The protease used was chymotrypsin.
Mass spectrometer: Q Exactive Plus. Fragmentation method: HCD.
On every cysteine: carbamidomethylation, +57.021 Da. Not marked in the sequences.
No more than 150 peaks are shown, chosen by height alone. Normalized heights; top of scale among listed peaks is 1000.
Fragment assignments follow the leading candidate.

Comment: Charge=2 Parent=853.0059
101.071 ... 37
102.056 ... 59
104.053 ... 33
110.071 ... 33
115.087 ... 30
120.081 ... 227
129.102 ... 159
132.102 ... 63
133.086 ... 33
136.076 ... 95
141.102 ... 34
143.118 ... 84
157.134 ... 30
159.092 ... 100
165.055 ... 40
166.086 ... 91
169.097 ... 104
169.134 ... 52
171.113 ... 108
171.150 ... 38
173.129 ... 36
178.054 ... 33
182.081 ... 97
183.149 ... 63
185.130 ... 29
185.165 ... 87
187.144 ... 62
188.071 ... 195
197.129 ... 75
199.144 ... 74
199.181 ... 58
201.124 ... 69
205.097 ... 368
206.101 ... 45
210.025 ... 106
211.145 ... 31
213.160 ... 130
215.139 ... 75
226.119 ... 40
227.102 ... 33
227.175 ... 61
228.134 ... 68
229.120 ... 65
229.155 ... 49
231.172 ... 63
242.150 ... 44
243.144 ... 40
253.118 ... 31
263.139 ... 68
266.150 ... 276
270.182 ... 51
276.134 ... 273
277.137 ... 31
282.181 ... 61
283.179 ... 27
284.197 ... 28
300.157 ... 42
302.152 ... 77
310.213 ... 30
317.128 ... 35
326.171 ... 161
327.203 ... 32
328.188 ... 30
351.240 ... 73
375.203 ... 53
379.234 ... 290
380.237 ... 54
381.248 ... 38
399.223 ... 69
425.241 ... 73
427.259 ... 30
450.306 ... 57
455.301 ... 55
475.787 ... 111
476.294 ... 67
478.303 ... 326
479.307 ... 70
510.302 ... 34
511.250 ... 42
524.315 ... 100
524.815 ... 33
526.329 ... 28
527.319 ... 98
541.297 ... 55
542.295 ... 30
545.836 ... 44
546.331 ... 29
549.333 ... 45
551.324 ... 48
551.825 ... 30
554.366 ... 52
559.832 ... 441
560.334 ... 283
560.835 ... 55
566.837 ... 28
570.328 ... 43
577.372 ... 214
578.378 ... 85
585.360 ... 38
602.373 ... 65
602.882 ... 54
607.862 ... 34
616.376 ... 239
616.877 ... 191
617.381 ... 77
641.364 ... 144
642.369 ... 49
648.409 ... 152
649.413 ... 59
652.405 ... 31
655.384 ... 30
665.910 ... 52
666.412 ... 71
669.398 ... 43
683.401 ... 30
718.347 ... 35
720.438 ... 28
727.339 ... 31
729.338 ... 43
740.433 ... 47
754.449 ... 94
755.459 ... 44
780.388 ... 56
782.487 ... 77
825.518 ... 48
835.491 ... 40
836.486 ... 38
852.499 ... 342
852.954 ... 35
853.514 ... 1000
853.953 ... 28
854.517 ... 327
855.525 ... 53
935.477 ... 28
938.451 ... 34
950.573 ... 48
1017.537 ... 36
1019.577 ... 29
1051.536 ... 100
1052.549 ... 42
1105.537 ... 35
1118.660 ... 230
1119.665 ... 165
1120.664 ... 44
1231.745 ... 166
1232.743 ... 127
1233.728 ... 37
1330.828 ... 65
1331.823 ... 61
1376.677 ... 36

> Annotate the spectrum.
205.097 y1 +W, 276.134 y2 +A, 375.203 y3 +V, 213.160 b2 +VL, 327.203 b3 +N, 455.301 b4 +K, 554.366 b5 +V, 669.398 b6 +D, 782.487 b7 +L, 427.259 b8^2 +A, 950.573 b9 +P, 475.787 b9^2, 524.315 b10^2 +P, 1118.660 b11 +A, 559.832 b11^2, 1231.745 b12 +L, 616.376 b12^2, 1330.828 b13 +V, 665.910 b13^2, 551.324 b11-NH3^2, 607.862 b12-NH3^2, 185.165 a2, 266.150 int APP, 270.182 int VVA, 282.181 int LAP, 284.197 int ALV, 300.157 int DLA, 328.188 int VDL, 379.234 int LAPP, 381.248 int PALV, 399.223 int VDLA, 478.303 int PPALV, 577.372 int PPALVV, 159.092 Imm-W, 206.101 y1 13C, 277.137 y2 13C, 380.237 int LAPP 13C, 479.307 int PPALV 13C, 524.815 b10^2 13C, 551.825 b11-NH3^2 13C, 560.334 b11^2 13C, 560.835 b11^2 13C2, 578.378 int PPALVV 13C, 616.877 b12^2 13C, 617.381 b12^2 13C2, 666.412 b13^2 13C, 1119.665 b11 13C, 1120.664 b11 13C2, 1232.743 b12 13C, 1331.823 b13 13C

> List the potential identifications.
VLNKVDLAPPALVVAW
Match confidence: secure

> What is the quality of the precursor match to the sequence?
The theoretical m/z is 853.0060, which gives an error of -0.1 ppm.